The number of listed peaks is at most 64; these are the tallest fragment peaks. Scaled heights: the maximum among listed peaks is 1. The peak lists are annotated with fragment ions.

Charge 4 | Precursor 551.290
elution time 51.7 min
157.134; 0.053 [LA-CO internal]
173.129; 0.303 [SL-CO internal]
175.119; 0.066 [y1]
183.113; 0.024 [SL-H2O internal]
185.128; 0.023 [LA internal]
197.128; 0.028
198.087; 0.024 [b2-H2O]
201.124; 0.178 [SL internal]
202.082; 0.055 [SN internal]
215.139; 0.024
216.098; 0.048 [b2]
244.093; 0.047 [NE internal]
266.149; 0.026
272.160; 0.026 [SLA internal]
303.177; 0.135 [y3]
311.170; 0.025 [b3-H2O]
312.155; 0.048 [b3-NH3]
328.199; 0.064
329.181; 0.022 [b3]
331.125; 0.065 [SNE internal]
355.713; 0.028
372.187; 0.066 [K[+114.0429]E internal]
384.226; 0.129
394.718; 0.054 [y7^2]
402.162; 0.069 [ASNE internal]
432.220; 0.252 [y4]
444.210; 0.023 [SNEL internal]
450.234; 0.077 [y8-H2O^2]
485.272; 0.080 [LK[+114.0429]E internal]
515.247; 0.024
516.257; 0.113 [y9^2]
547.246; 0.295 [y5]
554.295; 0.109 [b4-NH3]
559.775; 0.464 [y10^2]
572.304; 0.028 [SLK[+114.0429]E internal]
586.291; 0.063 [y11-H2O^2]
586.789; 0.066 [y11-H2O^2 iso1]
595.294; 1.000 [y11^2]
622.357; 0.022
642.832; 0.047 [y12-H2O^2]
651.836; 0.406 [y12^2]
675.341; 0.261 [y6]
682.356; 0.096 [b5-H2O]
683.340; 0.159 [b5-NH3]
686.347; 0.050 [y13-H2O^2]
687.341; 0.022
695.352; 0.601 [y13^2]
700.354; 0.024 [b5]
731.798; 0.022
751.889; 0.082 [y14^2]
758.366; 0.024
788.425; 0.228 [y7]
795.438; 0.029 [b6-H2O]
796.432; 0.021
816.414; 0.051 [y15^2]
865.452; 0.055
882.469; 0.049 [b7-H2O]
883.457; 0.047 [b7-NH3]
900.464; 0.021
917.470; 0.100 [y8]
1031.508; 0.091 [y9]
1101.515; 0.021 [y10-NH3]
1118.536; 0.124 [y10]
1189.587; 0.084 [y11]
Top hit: QSLK[+114.0429]ELSLASNELKDEGAR [secure, 99%]
Modifications: a diglycine remnant of ubiquitin on K4; Bond coverage: 16 of 18; Protein: Ribonuclease inhibitor (Rnh1, Q91VI7); Residues: 279-297; Precursor neutral mass: 2201.131 Da

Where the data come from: Species sampled: Mus musculus. The sample: material: macrophages; treatment: lipopolysaccharide; extract: K-ε-GG ubiquitin remnant peptide enrichment. The sample was digested using trypsin. For these measurements the instrument was Q Exactive and fragmentation was done by HCD.